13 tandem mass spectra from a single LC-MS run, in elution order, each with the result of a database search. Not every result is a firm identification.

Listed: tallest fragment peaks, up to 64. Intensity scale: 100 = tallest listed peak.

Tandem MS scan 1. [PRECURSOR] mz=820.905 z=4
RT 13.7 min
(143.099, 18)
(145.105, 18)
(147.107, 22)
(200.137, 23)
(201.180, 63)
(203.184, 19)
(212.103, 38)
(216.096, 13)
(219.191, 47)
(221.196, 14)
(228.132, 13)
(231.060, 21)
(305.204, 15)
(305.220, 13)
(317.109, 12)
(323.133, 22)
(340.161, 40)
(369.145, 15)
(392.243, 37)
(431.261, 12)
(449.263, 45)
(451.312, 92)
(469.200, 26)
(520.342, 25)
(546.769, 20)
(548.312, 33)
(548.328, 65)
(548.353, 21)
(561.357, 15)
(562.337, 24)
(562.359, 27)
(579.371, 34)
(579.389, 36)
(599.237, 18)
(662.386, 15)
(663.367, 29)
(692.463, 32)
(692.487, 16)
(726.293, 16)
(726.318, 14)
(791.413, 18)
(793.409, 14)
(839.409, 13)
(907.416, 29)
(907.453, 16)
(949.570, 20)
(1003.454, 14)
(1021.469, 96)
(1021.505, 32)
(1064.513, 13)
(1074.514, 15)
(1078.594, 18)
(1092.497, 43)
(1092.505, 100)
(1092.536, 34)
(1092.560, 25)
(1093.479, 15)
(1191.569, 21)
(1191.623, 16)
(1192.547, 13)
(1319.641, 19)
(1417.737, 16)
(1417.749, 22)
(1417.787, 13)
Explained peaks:
ion	m/z
int(VQ-CO)	200.137
int(PN)	212.103
int(SQ)	216.096
int(VQ)	228.132
int(DD)	231.060
int(QPN)	340.161
b1+	392.243
b2-H2O+	431.261
b2+	449.263
y1+	451.312
int(PNQE)	469.200
a3+	520.342
b3+	548.328
y2-NH3+	562.359
y2+	579.371
b4+	663.367
y3+	692.463
b6+	907.416
y5+	949.570
b7-H2O+	1003.454
b7+	1021.469
a8+	1064.513
b8-H2O+	1074.514
y6+	1078.594
b8+	1092.505
b9+	1191.569
b10+	1319.641
y9+	1417.749
Peptide matches:
- [iTRAQ8plex]-SGVN[Deamidated]EDNAVQVDDSQPNQEEQLQK[iTRAQ8plex]	toss-up, 55%
- [iTRAQ8plex]-SGVNEDN[Deamidated]AVQVDDSQPNQEEQLQK[iTRAQ8plex]	long shot, 35%

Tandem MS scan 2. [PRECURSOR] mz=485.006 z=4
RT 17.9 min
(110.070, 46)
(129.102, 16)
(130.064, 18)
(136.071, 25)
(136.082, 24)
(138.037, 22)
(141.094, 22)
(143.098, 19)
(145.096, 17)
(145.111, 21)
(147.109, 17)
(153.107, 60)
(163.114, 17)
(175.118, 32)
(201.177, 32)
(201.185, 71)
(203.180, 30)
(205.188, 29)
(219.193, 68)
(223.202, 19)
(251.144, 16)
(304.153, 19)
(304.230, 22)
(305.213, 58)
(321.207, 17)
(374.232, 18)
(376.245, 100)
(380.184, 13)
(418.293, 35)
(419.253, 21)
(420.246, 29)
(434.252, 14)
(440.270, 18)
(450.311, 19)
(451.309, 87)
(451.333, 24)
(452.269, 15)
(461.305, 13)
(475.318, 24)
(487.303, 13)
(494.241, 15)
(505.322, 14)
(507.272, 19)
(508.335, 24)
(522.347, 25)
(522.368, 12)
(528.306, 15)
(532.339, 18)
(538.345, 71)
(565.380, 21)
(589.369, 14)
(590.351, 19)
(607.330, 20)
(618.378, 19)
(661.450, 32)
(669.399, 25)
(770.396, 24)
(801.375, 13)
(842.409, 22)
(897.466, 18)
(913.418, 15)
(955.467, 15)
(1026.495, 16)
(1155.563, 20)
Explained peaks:
ion	m/z
Imm-H	110.070
y1+	451.333
y2+	538.345
b5+	607.330
y3+	669.399
b6+	770.396
b8+	955.467
b9+	1026.495
b10+	1155.563
Peptide matches:
- LNIHEYQGAELMSK[iTRAQ8plex]	likely, 70%

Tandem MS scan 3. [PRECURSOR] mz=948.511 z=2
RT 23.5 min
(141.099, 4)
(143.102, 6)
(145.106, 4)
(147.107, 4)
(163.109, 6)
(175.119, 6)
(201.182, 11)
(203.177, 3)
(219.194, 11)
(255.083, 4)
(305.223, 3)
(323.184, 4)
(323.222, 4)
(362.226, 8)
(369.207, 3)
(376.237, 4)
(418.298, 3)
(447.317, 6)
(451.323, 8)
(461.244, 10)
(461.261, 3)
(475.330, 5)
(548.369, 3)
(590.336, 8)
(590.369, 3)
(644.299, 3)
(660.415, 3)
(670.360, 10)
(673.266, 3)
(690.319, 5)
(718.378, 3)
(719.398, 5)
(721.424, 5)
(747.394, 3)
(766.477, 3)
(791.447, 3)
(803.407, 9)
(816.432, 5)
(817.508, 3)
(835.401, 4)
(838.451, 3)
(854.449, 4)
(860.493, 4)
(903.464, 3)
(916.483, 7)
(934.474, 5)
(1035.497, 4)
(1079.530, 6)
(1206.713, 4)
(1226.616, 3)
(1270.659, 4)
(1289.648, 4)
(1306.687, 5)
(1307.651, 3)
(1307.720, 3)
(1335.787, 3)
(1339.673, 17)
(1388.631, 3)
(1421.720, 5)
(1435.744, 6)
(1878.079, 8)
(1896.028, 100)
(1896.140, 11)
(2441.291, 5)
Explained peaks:
ion	m/z
y1+	175.119
a2+	447.317
y4+	461.244
b3+	590.336
y7+	690.319
y8+	803.407
y9+	916.483
y10+	1079.530
b8+	1206.713
y12-NH3+	1289.648
y12+	1306.687
y13+	1421.720
Peptide matches:
- [iTRAQ8plex]-GIN[Deamidated]QVYIIGGDGTQR	near certain, 98%

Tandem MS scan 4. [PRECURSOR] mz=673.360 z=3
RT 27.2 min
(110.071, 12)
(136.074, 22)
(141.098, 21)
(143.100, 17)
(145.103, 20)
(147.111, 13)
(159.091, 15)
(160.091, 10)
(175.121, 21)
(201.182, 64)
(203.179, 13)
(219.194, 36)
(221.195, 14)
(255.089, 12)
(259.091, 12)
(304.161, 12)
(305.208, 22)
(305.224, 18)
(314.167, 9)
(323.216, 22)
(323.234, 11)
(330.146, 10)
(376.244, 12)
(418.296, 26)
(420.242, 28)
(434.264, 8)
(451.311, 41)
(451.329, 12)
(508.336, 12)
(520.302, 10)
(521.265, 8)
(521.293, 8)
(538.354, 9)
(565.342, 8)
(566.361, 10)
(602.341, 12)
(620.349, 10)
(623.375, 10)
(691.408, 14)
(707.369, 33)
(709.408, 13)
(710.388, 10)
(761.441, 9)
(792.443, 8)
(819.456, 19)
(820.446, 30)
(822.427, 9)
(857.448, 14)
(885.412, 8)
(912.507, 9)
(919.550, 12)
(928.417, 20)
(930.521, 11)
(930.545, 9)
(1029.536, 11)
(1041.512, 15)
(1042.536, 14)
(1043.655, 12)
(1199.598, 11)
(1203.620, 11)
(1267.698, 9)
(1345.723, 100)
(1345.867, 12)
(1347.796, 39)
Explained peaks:
ion	m/z
Imm-W	159.091
b1+	420.242
y1+	451.311
b2+	521.293
y4-H2O+	691.408
b3+	707.369
y4+	709.408
b4+	820.446
Peptide matches:
- [iTRAQ8plex]-N[Deamidated]TWIVADGFSGNK[iTRAQ8plex]	near certain, 98%

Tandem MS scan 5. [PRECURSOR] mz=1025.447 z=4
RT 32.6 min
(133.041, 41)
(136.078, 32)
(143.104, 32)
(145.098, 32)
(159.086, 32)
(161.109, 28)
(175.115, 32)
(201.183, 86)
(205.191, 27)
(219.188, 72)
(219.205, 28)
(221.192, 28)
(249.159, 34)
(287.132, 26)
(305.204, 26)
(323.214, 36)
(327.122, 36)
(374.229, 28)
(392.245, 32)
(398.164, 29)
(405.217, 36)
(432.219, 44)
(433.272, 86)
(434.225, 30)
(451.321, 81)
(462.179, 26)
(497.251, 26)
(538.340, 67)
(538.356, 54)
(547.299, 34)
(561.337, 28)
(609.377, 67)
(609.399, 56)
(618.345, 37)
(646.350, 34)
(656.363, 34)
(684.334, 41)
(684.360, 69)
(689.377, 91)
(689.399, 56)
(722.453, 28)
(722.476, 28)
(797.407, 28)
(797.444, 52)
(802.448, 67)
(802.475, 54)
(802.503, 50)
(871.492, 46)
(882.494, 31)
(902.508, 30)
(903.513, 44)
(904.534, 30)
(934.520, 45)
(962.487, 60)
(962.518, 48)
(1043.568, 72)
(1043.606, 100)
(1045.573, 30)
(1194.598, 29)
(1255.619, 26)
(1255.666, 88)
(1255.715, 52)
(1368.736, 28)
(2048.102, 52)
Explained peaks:
ion	m/z
Imm-Y	136.078
y3++	305.204
b1+	433.272
y1+	451.321
y2+	538.356
b3+	561.337
y3+	609.377
b4+	618.345
b5+	689.399
y4+	722.476
b6+	802.475
y5+	882.494
a7+	934.520
b7+	962.518
y6+	1045.573
Peptide matches:
- [iTRAQ8plex]-QAGGALC[Carbamidomethyl]PNNYC[Carbamidomethyl]C[Carbamidomethyl]SQFGWC[Carbamidomethyl]GETDDYC[Carbamidomethyl]LASK[iTRAQ8plex] picked at isotope +1	toss-up, 50%
- [iTRAQ8plex]-QAGGALC[Carbamidomethyl]PNN[Deamidated]YC[Carbamidomethyl]C[Carbamidomethyl]SQFGWC[Carbamidomethyl]GETDDYC[Carbamidomethyl]LASK[iTRAQ8plex]	long shot, 15%
- [iTRAQ8plex]-QAGGALC[Carbamidomethyl]PN[Deamidated]NYC[Carbamidomethyl]C[Carbamidomethyl]SQFGWC[Carbamidomethyl]GETDDYC[Carbamidomethyl]LASK[iTRAQ8plex]	long shot, 15%
- [iTRAQ8plex]-QAGGALC[Carbamidomethyl]PNNYC[Carbamidomethyl]C[Carbamidomethyl]SQ[Deamidated]FGWC[Carbamidomethyl]GETDDYC[Carbamidomethyl]LASK[iTRAQ8plex]	long shot, 5%

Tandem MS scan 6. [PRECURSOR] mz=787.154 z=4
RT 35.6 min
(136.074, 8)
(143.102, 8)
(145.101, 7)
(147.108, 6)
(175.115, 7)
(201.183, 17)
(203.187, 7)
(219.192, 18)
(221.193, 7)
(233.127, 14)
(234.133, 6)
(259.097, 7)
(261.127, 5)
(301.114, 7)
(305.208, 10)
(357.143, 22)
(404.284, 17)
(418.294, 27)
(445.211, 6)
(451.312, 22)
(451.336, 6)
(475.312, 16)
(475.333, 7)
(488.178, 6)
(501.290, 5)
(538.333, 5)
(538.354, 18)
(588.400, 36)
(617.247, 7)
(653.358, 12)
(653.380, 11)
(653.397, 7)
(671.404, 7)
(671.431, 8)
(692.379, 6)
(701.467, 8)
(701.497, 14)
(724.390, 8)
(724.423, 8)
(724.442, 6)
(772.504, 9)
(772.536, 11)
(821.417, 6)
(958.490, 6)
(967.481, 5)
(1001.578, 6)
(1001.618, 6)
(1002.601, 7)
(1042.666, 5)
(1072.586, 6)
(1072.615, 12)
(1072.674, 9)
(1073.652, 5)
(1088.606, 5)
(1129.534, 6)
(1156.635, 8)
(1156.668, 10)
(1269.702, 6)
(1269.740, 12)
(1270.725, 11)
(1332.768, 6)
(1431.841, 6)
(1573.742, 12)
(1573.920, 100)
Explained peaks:
ion	m/z
Imm-Y	136.074
int(AND)	301.114
int(PSGD)	357.143
b1+	404.284
int(PYPS)	445.211
y1+	451.312
b2+	475.312
y2+	538.354
b3+	588.400
y3+	653.380
b4+	701.497
y4+	724.423
b5+	772.536
y6+	967.481
b7+	1001.578
b8+	1072.615
b10+	1332.768
Peptide matches:
- [iTRAQ8plex]-VAILANDAPYPYPSGDMVNEAN[Deamidated]SK[iTRAQ8plex]	near certain, 98%

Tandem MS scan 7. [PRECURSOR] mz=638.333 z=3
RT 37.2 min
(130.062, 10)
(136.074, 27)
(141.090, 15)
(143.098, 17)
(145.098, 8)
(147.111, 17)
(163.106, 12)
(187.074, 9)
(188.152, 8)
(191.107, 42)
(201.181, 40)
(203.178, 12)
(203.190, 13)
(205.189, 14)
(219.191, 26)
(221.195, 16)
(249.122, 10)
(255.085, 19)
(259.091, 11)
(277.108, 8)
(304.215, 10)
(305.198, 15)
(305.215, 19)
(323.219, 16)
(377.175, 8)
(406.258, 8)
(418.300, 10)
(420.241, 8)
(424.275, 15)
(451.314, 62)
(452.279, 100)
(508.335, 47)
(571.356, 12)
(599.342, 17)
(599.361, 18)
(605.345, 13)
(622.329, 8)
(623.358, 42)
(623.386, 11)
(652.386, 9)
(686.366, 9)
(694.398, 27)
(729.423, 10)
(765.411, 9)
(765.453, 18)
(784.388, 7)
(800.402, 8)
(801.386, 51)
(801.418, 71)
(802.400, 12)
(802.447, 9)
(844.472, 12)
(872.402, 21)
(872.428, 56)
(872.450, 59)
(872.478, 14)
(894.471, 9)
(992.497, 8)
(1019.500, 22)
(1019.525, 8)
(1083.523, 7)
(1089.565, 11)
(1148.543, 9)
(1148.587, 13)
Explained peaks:
ion	m/z
a1+	424.275
y1+	451.314
b1+	452.279
y2+	508.335
a2+	571.356
b2+	599.342
y3+	623.358
b3+	686.366
y4+	694.398
y5+	765.453
b4+	801.418
b5+	872.450
y6+	894.471
b6+	1019.525
b7+	1148.543
Peptide matches:
- [iTRAQ8plex]-FFSDAFEAAN[Deamidated]GK[iTRAQ8plex]	near certain, 99%

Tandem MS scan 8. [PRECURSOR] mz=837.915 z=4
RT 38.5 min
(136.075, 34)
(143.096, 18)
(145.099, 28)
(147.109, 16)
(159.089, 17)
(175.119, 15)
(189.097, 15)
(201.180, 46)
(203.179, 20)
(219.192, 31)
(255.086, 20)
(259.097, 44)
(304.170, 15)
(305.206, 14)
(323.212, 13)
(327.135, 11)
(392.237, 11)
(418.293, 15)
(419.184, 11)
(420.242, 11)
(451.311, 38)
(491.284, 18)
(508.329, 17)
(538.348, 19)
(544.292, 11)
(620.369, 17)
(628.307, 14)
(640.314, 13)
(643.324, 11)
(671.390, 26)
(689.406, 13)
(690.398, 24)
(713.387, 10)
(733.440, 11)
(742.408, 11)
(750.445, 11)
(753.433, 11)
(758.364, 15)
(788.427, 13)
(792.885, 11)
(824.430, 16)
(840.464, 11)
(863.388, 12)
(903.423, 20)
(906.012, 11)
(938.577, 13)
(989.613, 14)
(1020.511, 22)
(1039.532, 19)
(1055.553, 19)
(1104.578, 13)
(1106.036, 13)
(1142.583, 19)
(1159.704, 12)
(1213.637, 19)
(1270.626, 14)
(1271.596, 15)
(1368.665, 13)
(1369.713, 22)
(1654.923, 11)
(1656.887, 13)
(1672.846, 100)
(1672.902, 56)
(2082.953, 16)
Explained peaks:
ion	m/z
Imm-Y	136.075
y1+	451.311
b2+	491.284
y2+	508.329
y3+	671.390
b4+	689.406
b11++	758.364
b12-H2O++	792.885
y16++	1039.532
b17++	1106.036
b8+	1142.583
b9+	1271.596
b16+	2082.953
Peptide matches:
- [iTRAQ8plex]-GEVVSNHDELMSN[Deamidated]FFAQPDALAYGK[iTRAQ8plex]	long shot, 25%

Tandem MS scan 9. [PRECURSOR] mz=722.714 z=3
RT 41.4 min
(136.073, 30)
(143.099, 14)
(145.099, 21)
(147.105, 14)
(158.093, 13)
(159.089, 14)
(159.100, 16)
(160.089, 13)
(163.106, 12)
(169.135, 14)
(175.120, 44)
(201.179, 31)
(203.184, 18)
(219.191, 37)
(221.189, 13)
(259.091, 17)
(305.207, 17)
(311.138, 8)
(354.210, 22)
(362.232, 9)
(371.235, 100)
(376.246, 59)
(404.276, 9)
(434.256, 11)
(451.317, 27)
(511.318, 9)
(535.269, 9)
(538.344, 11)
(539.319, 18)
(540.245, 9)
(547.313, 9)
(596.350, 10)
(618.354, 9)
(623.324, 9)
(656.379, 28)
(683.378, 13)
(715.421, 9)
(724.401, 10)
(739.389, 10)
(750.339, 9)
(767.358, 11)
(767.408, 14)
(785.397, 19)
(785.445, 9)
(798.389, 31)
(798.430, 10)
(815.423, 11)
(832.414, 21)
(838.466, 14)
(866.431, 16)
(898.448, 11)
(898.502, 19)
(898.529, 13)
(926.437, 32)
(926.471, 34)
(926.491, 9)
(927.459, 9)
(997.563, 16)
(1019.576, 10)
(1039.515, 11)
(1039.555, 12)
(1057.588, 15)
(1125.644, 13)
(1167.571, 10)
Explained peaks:
ion	m/z
Imm-Y	136.073
y1-NH3+	158.093
y1+	175.120
y3-NH3+	354.210
y3+	371.235
b1+	376.246
a2+	511.318
b2+	539.319
y6+	656.379
b4+	683.378
y7-H2O+	767.408
y14++	785.397
b5+	798.389
y8+	898.502
b6+	926.437
y9+	997.563
b7+	1039.555
Peptide matches:
- [iTRAQ8plex]-AYGSDQIQ[Deamidated]VLEGLDPVR picked at isotope +1	very likely, 85%

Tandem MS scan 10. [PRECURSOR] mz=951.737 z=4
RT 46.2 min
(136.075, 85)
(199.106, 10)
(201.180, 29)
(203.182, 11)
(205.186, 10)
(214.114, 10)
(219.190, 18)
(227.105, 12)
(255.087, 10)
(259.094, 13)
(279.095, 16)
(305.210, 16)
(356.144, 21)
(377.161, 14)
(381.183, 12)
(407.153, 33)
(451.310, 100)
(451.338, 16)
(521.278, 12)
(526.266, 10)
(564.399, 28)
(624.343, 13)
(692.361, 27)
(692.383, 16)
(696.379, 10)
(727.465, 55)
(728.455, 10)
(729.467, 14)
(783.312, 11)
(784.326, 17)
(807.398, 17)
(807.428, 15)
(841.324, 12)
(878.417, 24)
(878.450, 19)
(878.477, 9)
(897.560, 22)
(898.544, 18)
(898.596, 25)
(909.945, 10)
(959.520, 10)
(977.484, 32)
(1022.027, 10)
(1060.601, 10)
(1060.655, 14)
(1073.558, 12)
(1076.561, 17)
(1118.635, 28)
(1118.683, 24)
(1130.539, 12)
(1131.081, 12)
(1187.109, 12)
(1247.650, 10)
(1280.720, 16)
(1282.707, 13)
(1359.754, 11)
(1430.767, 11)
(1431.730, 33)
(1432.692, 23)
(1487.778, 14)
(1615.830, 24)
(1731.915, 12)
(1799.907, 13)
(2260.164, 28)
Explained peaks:
ion	m/z
Imm-Y	136.075
int(PEE)	356.144
b2+	521.278
y6+	692.383
y7+	807.398
y16-H2O++	878.417
y8+	878.450
b15++	909.945
b18++	1073.558
y10+	1076.561
b20++	1187.109
b9+	1247.650
y13+	1431.730
b14+	1731.915
b19+	2260.164
Peptide matches:
- [iTRAQ8plex]-TDSRPSIAN[Deamidated]LAGENSVIDNLPEEVVAN[Deamidated]SYGLPR	toss-up, 45%
- [iTRAQ8plex]-TDSRPSIANLAGEN[Deamidated]SVIDNLPEEVVAN[Deamidated]SYGLPR	long shot, 35%

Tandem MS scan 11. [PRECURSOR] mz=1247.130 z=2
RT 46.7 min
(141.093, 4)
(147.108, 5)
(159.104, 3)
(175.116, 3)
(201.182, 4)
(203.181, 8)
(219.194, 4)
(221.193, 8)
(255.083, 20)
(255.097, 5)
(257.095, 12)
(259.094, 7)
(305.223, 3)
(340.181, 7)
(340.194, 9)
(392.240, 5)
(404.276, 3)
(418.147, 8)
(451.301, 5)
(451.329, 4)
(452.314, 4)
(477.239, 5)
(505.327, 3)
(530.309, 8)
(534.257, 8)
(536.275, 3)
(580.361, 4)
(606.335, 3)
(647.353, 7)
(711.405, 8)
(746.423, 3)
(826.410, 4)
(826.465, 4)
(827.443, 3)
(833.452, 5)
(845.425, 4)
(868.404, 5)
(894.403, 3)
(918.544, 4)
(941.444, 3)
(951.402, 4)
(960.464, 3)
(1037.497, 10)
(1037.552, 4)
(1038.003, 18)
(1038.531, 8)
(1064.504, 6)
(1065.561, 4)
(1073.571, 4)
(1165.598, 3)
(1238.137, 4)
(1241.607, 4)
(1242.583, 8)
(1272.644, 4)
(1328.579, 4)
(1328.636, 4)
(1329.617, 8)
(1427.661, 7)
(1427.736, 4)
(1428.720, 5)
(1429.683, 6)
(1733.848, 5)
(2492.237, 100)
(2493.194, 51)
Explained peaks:
ion	m/z
y1+	175.116
b1+	392.240
b2+	505.327
y4+	530.309
y7-H2O+	827.443
y7+	845.425
y8+	960.464
y9+	1073.571
prec-H2O++	1238.137
Peptide matches:
- [iTRAQ8plex]-SIGNLEMLEELDISN[Deamidated]NQIR	long shot, 30%
- [iTRAQ8plex]-QAHFPRNFLTAAVESC[Carbamidomethyl]QGR	long shot, 5%

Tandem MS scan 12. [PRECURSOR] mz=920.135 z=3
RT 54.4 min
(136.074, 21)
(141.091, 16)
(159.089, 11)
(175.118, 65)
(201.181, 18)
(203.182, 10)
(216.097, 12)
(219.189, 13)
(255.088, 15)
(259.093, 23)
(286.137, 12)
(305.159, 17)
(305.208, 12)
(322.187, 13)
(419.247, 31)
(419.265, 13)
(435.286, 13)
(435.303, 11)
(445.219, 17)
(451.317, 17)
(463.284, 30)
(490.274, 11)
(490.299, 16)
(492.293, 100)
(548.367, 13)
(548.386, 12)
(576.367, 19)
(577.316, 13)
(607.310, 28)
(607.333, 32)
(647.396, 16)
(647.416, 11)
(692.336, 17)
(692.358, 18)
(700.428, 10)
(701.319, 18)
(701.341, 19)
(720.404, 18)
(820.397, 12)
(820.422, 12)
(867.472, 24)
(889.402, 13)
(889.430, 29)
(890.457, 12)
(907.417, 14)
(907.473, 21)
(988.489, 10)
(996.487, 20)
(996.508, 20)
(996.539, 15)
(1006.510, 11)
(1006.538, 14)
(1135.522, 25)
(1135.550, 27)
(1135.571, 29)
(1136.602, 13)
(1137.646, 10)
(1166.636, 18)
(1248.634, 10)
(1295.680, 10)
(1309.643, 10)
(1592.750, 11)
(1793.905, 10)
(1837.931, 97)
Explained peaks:
ion	m/z
y1+	175.118
int(LN[Deamidated]G)	286.137
y2-NH3+	305.159
y2+	322.187
b1+	419.247
b2+	490.299
y4+	492.293
b3+	577.316
y5+	607.310
b4+	692.358
y6+	720.404
b5+	820.422
y7+	867.472
b6-H2O+	889.430
b7-H2O+	988.489
y8+	996.508
b7+	1006.510
b8+	1135.550
y10+	1166.636
b9+	1248.634
y11+	1295.680
b12+	1592.750
Peptide matches:
- [iTRAQ8plex]-NASDQSVELTNEAVEFLN[Deamidated]GIFR	near certain, 99%

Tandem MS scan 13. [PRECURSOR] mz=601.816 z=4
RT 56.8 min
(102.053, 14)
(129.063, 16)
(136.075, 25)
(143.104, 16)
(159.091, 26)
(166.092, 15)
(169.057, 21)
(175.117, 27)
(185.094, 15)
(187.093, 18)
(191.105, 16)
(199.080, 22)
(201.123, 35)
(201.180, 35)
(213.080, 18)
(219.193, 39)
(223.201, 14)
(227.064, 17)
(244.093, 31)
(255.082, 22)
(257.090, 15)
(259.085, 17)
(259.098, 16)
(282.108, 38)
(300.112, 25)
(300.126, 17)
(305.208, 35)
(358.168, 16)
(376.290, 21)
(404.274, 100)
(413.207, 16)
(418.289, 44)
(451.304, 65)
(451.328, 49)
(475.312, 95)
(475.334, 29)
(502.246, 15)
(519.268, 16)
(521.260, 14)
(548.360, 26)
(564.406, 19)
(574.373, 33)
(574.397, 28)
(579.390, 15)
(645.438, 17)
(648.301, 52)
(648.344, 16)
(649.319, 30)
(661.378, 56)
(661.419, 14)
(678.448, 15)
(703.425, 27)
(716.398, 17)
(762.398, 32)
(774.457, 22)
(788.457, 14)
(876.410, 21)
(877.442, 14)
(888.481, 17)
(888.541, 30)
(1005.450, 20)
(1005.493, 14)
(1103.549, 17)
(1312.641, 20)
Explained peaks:
ion	m/z
Imm-E	102.053
y1+	175.117
cleaved tag	305.208
a1+	376.290
b1+	404.274
b2+	475.312
y4-NH3+	502.246
y4+	519.268
b3+	574.397
y5+	648.301
b4+	703.425
y7+	876.410
y9+	1103.549
Peptide matches:
- [iTRAQ8plex]-VAVEGQPDSIVQDIENMVR picked at isotope +1	very likely, 90%
- [iTRAQ8plex]-VAVEGQPDSIVQ[Deamidated]DIENMVR	long shot, 5%

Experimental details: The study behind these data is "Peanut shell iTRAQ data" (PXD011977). The sample was taken from Arachis hypogaea. Sample conditions: run type: fraction series; material: shell; extract: high-pH reversed-phase peptide fraction; itraq channels: mixed treatment conditions. Digest: trypsin. Analysis was carried out on TripleTOF 5600.